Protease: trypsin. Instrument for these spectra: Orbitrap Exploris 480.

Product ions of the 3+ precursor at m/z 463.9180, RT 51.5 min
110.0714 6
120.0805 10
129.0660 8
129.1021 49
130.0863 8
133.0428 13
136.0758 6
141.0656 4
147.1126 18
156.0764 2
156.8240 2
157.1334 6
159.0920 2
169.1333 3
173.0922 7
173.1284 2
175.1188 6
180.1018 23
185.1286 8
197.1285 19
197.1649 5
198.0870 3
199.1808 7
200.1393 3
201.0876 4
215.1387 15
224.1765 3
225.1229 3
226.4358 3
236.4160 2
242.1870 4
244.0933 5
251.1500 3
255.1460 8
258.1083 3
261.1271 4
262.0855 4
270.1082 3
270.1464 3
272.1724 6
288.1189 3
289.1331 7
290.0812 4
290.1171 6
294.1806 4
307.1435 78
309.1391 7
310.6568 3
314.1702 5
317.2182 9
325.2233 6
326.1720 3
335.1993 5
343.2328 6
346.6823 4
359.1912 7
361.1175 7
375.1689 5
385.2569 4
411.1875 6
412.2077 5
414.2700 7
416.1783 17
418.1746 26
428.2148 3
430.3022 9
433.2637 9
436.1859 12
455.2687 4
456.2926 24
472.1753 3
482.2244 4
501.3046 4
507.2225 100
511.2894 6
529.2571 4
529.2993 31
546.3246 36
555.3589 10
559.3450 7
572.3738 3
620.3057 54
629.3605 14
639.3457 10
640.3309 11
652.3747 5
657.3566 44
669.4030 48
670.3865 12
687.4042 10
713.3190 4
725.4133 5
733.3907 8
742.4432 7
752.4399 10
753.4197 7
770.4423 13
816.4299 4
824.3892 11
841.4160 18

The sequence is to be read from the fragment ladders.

For the precursor at m/z 463.9180 in charge state 3+, the neutral mass is 1388.732 Da.

y ions: C-terminus first, starting mass water plus a proton (19.018):
y1 147.1126: +128.0948 = K
y2 307.1435: +160.0309 = C(+57.02)
y3 436.1859: +129.0424 = E
y4 507.2225: +71.0366 = A
y5 620.3057: +113.0832 = L/I
y6 733.3907: +113.0850 = L/I
The last y ion falls 656.35 short of MH+, which corresponds to a stretch of undetermined residues

For the b series, read from the N-terminus and start from a proton (1.007):
b2 242.1870: +241.1797 = a gap (could be K + L/I, in either order)
b3 343.2328: +101.0458 = T
b4 414.2700: +71.0372 = A
b5 529.2993: +115.0293 = D
b6 657.3566: +128.0573 = Q
b7 770.4423: +113.0857 = L/I

Together the steps give <241.1797>TADQLLAEC(cam)K, with each open stretch written as its mass. L = Leu or Ile.

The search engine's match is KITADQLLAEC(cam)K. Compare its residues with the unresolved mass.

Gap 241.1797 -> KI (241.179)
Calculated mass 1388.733 Da; observed 1388.732 Da.

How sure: 99%
Peak labels: y1-18 129.1021 | y1-17 130.0863 | Imm-C(cam) 133.0428 | y1 147.1126 | int. LA-28 157.1334 | int. TA 173.0922 | int. LA 185.1286 | int. IT-18 197.1285 | int. AE 201.0876 | int. IT 215.1387 | b2-18 224.1765 | b2 242.1870 | int. DQ 244.0933 | int. EC(cam)-28 262.0855 | int. TAD-18 270.1082 | int. TAD 288.1189 | y2-18 289.1331 | int. EC(cam) 290.0812 | y2-17 290.1171 | y2 307.1435 | y5^2 310.6568 | int. LAE 314.1702 | b3-18 325.2233 | b3 343.2328 | int. AEC(cam) 361.1175 | b4 414.2700 | int. TADQ 416.1783 | y3-18 418.1746 | int. ADQL 428.2148 | b8-18^2 433.2637 | y3 436.1859 | a5 501.3046 | y4 507.2225 | b5-18 511.2894 | b5 529.2993 | y5 620.3057 | a6 629.3605 | b6-18 639.3457 | b6-17 640.3309 | b6 657.3566 | y6 733.3907 | a7 742.4432 | b7-17 753.4197 | b7 770.4423